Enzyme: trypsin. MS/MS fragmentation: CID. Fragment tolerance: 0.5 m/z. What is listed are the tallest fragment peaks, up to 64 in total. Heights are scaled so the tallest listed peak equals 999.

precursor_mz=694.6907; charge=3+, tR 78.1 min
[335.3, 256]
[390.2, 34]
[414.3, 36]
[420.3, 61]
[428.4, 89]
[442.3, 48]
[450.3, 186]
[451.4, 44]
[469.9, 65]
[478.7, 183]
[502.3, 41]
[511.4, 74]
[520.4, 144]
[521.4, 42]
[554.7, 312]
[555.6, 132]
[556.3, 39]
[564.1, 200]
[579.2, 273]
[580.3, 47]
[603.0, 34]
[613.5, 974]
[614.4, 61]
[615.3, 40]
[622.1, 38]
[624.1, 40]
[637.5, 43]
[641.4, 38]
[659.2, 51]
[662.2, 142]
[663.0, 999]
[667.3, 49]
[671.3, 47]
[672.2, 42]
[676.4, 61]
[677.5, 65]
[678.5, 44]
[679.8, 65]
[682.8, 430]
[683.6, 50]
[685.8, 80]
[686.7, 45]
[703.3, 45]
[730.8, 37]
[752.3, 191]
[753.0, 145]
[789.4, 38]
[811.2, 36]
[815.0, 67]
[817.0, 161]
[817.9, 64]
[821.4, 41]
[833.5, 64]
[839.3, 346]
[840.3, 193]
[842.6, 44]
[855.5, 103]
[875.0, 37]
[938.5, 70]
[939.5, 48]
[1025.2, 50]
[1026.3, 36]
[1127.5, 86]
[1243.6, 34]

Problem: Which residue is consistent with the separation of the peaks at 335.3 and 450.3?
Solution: The separation is 115.0, consistent with aspartate (D) at residue mass 115.0.

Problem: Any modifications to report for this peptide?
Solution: Yes; a TMT 6/10/11-plex tag on the N-terminus, carbamidomethylation on C3 and carbamidomethylation on C15.

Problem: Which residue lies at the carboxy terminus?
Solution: R, that is, arginine.

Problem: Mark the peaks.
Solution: 335.3 y2 +C(+57.02)R, 450.3 y3 +D, 579.2 y4 +E, 839.3 y6 +FL, 442.3 b2 +(+229.16)-VL, 855.5 b6, 428.4 b6 2+, 1243.6 b10, 752.3 b12 2+ +FL, 817.0 b13 2+ +E, 554.7 y9-H2O 2+, 641.4 b4-H2O, 520.4 b8-H2O 2+, 613.5 b10-H2O 2+, 414.3 a2, 564.1 y9 2+ or b9-H2O 2+, 451.4 y3 iso1, 580.3 y4 iso1, 840.3 y6 iso1

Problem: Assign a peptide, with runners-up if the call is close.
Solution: {"(+229.16)-VLC(+57.02)GPVTTSVFLEDC(+57.02)R": "high"}

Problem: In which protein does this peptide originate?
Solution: Tubulin-specific chaperone C (Tbcc, Q8VCN9, Mus musculus), residues 230 to 245.

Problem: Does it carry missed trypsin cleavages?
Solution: The peptide contains none.

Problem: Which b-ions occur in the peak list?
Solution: b2, b6, b10, b12 and b13.

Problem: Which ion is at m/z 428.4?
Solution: The signal at m/z 428.4 corresponds to b6 2+, namely the first 6 residues (VLCGPV), charge 2+.